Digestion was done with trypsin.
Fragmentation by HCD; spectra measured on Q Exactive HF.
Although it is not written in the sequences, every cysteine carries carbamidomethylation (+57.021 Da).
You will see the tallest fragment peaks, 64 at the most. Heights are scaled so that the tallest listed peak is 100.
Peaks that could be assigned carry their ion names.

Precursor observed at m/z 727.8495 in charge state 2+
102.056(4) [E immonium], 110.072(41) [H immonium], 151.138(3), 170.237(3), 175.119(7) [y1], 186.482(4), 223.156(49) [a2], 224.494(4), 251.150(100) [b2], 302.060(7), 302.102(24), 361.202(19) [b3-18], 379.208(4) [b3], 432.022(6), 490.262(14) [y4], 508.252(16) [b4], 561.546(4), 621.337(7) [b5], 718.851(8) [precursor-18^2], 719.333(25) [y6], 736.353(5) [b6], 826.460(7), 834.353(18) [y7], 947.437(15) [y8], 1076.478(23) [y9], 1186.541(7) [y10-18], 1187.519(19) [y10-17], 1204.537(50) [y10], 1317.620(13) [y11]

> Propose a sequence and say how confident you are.
HLQEIDNDESVR
P(correct): 0.99

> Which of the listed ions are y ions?
y1, y4, y6, y7, y8, y9, y10 and y11.